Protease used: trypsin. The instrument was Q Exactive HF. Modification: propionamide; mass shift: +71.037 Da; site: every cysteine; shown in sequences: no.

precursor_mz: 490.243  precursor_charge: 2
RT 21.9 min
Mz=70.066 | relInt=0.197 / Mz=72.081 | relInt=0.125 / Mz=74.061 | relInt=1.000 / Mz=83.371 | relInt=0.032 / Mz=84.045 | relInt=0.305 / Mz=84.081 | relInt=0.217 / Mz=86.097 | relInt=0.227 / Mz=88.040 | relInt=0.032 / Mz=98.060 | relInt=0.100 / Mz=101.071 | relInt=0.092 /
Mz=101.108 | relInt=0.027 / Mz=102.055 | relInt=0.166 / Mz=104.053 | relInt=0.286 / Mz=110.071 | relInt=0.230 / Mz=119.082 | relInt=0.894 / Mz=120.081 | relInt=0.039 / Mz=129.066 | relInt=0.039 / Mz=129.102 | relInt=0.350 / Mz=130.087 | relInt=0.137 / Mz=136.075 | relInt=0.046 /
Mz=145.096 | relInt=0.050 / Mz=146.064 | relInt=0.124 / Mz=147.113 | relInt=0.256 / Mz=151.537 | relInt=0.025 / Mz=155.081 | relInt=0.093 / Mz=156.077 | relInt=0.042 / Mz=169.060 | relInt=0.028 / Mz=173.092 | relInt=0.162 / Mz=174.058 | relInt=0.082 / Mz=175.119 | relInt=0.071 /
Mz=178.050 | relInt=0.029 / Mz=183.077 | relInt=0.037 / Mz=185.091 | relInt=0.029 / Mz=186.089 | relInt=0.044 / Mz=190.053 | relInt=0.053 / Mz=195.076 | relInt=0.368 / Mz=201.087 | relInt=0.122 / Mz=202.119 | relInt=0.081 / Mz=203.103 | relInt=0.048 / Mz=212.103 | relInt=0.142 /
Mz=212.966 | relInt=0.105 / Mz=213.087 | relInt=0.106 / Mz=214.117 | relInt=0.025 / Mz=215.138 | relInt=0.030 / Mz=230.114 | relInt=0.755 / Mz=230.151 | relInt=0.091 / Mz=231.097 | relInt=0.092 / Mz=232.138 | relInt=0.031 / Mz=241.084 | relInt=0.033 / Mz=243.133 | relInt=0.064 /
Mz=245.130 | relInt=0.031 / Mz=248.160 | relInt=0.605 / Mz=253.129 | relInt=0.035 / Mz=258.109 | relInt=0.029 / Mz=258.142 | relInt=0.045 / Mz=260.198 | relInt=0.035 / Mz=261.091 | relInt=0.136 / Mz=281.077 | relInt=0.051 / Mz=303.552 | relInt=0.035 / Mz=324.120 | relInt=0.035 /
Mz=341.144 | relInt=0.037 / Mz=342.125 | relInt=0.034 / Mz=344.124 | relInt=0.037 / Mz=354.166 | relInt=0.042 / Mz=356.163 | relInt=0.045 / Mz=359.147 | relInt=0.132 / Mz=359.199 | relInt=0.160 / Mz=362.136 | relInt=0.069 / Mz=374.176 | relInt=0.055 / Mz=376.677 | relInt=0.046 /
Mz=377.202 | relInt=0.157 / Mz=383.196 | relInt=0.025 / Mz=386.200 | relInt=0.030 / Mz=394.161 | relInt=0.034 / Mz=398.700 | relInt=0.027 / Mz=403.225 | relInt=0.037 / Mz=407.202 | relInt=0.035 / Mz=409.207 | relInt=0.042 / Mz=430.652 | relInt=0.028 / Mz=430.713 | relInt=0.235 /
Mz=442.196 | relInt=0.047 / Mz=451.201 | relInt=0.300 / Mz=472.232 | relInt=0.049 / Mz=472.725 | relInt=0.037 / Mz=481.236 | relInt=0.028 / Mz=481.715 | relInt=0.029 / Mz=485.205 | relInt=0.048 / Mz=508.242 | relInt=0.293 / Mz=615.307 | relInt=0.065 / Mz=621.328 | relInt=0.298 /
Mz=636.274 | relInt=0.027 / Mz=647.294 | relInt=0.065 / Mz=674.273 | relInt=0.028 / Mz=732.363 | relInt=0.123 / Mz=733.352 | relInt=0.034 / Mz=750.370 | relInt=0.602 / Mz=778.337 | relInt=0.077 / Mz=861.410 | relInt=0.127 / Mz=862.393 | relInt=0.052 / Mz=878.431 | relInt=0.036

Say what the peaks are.
147.113 is y1 +K; 248.160 is y2 +T; 377.202 is y3 +E; 508.242 is y4 +M; 621.328 is y5 +L; 750.370 is y6 +E; 878.431 is y7 +Q; 230.114 is b2 +TQ; 129.102 is y1-18; 130.087 is y1-17; 230.151 is y2-18; 732.363 is y6-18; 861.410 is y7-17; 430.713 is y7-18^2+; 212.103 is b2-18; 213.087 is b2-17; 341.144 is b3-18; 342.125 is b3-17; 74.061 is a1; 202.119 is a2; 481.236 is prec-18^2+; 203.103 is int(ET-28); 215.138 is int(EL-28); 231.097 is int(ET); 243.133 is int(EL); 245.130 is int(LM); 258.109 is int(QE); 261.091 is int(ME); 344.124 is int(MET-18); 356.163 is int(ELM-18); 362.136 is int(MET); 374.176 is int(ELM); 84.045 is immonium E-18; 84.081 is immonium K-17; 86.097 is immonium L/I; 101.071 is immonium Q; 101.108 is immonium K; 102.055 is immonium E; 104.053 is immonium M

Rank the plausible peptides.
TQELMETK
ID confidence: almost certain

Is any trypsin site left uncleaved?
There are none.

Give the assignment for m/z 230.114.
m/z 230.114: b2, the first 2 residues (TQ), charge 1+.

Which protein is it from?
Carboxylic ester hydrolase (CES2, A0AAA9SR03), residues 540 to 547.

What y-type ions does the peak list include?
y1, y2, y3, y4, y5, y6 and y7.